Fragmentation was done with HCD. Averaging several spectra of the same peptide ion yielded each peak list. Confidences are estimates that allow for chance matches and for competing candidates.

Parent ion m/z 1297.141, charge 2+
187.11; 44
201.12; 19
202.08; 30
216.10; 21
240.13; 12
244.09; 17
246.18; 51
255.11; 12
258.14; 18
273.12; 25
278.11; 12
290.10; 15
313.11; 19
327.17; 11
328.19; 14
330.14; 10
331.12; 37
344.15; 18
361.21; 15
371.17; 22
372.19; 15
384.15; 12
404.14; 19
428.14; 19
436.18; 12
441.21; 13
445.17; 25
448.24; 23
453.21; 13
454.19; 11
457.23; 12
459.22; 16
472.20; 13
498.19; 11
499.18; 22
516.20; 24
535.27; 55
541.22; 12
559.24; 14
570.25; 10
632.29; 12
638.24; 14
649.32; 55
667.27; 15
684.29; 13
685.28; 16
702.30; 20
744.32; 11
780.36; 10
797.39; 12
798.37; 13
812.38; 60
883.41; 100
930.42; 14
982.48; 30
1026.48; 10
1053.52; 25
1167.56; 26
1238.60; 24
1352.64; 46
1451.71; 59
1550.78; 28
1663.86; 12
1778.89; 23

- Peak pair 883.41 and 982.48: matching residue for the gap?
  They sit 99.07 apart, and that matches valine (V) (residue mass 99.07).

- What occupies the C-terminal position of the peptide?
  K, that is, lysine.

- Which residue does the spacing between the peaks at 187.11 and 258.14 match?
  The gap is 71.03, which matches alanine (A), residue mass 71.04.

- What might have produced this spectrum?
  #1 SVANSQDIDLVVNANAVAYNSSDVK, probability 0.99

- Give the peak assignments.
  187.11 -> b2, 202.08 -> internal NS, 216.10 -> internal SQ, 240.13 -> b3-H2O, 244.09 -> internal QD, 246.18 -> y2, 255.11 -> internal ANS-H2O, 258.14 -> b3, 273.12 -> internal ANS, 278.11 -> internal YN, 290.10 -> internal SSD, 313.11 -> internal SQD-H2O, 328.19 -> internal DLV, 330.14 -> internal NSQ, 331.12 -> internal SQD, 344.15 -> internal DID, 361.21 -> y3, 371.17 -> internal NANA, 372.19 -> b4, 404.14 -> internal NSSD, 436.18 -> internal AYNS, 441.21 -> b5-H2O, 445.17 -> internal NSQD, 448.24 -> y4, 457.23 -> internal DIDL, 459.22 -> b5, 472.20 -> internal QDID, 535.27 -> y5, 570.25 -> b6-NH3, 632.29 -> y6-NH3, 649.32 -> y6, 684.29 -> b7-H2O, 685.28 -> b7-NH3, 702.30 -> b7, 798.37 -> b8-NH3, 812.38 -> y7, 883.41 -> y8, 930.42 -> b9, 982.48 -> y9, 1026.48 -> b10-NH3, 1053.52 -> y10, 1167.56 -> y11, 1238.60 -> y12, 1352.64 -> y13, 1451.71 -> y14, 1550.78 -> y15, 1663.86 -> y16, 1778.89 -> y17